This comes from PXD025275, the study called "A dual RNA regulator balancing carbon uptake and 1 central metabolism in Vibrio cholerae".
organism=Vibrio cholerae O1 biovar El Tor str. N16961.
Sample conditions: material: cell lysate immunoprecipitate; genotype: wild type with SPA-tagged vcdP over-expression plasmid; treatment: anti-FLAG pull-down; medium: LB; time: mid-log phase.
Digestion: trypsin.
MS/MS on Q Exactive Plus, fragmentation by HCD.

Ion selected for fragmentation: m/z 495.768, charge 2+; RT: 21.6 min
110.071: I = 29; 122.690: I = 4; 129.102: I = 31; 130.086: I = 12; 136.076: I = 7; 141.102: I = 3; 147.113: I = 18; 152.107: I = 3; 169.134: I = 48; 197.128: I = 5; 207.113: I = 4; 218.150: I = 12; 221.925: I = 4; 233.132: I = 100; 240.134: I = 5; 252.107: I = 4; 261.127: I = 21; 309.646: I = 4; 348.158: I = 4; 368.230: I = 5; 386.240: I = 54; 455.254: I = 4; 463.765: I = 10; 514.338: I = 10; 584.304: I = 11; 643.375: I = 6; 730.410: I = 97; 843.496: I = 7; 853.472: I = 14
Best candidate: M[Oxidation]ISEKPAAK, probability 99%
Chemical formula: C42H75N11O14S
Theoretical neutral mass: 989.5216 Da
Matched intensity: 74%
Bonds covered: 7 of 8
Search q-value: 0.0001
Protein match: Fumarate and nitrate reduction regulatory protein (fnr, P0C6D0)
Location: 1-9
Taxon: Vibrio cholerae
Observed mass: 989.521 Da
Stretches of unproven order: P6-A7
Labelled peaks:
- 129.102: y1-H2O
- 130.086: y1-NH3
- 147.113: y1
- 197.128: b2-CH4SO
- 218.150: y2
- 233.132: a2
- 240.134: int(PAA)
- 261.127: b2
- 348.158: b3
- 368.230: y4-H2O
- 386.240: y4
- 463.765: prec-CH4SO(2+)
- 514.338: y5
- 643.375: y6
- 730.410: y7
- 843.496: y8